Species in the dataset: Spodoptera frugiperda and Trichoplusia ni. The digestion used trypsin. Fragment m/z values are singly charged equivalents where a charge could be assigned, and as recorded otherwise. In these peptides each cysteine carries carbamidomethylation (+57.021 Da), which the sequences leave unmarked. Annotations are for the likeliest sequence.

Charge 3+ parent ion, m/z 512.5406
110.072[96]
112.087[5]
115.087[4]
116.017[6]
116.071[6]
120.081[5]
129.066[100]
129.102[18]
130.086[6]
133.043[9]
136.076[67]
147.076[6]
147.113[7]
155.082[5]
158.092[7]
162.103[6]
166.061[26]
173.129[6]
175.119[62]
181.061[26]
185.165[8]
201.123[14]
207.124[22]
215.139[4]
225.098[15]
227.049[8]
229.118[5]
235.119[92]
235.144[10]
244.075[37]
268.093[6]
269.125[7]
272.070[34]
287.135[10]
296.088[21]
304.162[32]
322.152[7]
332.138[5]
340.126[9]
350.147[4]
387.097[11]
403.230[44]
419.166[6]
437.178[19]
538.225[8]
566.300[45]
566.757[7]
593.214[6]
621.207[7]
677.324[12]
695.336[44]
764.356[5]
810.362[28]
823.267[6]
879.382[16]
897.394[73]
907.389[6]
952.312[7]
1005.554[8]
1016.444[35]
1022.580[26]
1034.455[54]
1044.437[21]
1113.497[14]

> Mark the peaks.
  110.07 imm. H
  112.09 imm. R-NH3
  133.04 imm. C(cam)
  136.08 imm. Y
  158.09 y1-NH3
  175.12 y1
  201.12 VE-CO internal
  207.12 PH-CO internal
  225.10 HS internal
  229.12 VE internal
  235.12 PH internal
  272.07 b2-H2O
  287.14 y2-NH3
  304.16 y2
  322.15 PHS internal
  340.13 HSN[+0.9840] internal
  350.15 DPH internal
  387.10 b3-H2O
  403.23 y3
  437.18 DPHS internal
  621.21 b5-H2O
  677.32 y5-H2O
  695.34 y5
  810.36 y6
  823.27 b7-H2O
  879.38 y7-H2O
  897.39 y7
  952.31 b8-H2O
  1016.44 y8-H2O
  1034.46 y8
  1113.50 y9-H2O

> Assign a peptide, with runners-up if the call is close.
ECDPHSN[+0.9840]EYVER (0.99)

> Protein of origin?
Eukaryotic translation initiation factor 3 subunit C (LOC118274724, A0A2H1V5U3, Spodoptera frugiperda), residues 439 to 450 (shared; other genes: 1).